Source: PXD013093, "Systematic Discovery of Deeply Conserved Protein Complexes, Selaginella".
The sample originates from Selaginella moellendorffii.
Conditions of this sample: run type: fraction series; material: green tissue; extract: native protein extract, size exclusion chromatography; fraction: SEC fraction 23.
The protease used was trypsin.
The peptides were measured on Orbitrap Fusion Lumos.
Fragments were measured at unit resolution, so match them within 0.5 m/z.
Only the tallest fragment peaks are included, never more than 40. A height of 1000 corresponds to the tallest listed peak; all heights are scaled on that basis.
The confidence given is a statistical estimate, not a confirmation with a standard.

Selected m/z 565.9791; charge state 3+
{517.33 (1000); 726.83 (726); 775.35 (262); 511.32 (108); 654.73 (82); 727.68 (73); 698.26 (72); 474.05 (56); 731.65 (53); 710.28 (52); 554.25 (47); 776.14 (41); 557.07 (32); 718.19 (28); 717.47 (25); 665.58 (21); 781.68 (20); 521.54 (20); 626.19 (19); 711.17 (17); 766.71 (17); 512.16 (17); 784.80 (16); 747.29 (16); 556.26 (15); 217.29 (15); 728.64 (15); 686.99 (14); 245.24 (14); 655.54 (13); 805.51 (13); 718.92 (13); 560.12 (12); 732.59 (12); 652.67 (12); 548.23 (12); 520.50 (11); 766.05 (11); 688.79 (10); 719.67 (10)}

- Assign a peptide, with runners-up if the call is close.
  - FPGSGTVLRPGFIYGK, 0.99

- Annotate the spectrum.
    654.73 y12++
  698.26 y13++
  726.83 y14++
  517.33 y15+++
  665.58 b13++
  717.47 y14-H2O++
  511.32 y15-H2O+++ or y15-NH3+++
  775.35 b15++ or y15++

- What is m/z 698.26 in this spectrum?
  Peak at m/z 698.26, assigned y13++: the last 13 residues (SGTVLRPGFIYGK), charge 2+.

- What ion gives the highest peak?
  Peak at m/z 517.33, assigned y15+++: the last 15 residues (PGSGTVLRPGFIYGK), charge 3+.

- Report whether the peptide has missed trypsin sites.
  Missed cleavages: none.

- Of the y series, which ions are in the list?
  y12, y13, y14 and y15.